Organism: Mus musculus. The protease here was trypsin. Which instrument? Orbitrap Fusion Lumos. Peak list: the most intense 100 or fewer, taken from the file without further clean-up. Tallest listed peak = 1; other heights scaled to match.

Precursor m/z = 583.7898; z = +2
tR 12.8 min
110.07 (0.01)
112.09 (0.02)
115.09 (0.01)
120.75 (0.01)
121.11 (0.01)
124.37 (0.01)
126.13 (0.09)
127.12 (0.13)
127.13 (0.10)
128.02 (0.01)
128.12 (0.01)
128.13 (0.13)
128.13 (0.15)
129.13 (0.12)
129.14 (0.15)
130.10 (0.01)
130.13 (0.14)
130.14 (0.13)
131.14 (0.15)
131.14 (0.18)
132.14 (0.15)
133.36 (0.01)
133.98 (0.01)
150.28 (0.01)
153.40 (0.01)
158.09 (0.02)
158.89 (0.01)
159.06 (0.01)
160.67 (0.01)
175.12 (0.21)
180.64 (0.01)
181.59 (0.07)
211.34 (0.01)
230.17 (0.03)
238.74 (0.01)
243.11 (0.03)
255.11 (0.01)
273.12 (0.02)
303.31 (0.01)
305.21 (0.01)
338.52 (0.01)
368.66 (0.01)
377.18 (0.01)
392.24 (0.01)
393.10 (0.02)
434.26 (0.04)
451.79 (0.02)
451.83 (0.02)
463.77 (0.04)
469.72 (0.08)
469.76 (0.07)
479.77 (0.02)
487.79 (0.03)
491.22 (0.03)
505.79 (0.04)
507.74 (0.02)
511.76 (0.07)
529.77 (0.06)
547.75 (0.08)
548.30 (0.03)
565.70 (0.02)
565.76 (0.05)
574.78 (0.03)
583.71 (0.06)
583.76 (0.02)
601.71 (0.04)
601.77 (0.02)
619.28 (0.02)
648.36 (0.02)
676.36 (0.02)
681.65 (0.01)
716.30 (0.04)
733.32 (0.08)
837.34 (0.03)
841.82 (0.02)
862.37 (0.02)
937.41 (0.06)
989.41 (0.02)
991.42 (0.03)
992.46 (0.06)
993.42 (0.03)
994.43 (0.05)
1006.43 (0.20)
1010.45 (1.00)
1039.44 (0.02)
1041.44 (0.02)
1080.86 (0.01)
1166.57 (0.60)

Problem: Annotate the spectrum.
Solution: 1166.57 parent+ | 175.12 y1+ | 131.14 tag reporter | 131.14 tag reporter | 128.13 tag reporter | 129.14 tag reporter | 132.14 tag reporter | 130.13 tag reporter | 130.14 tag reporter | 127.12 tag reporter | 128.13 tag reporter | 129.13 tag reporter | 127.13 tag reporter | 126.13 tag reporter | 733.32 y6+ | 992.46 b6+ | 434.26 b1+ | 716.30 y6-NH3+ | 548.30 b2+ | 491.22 y4+ | 574.78 parent-H2O++ | 273.12 y2-NH3+ | 158.09 y1-NH3+ | 619.28 y5+ | 676.36 b3+ | 648.36 a3+ | 112.09 Imm-R-NH3 | 377.18 y3+ | 305.21 tag ion | 128.12 tag reporter

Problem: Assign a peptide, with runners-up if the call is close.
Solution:
- (tmtpro)-ENQNSDR: 99%

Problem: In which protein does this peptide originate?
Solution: Zinc finger CCHC domain-containing protein 9 (Zcchc9, Q8R1J3), residues 228 to 234.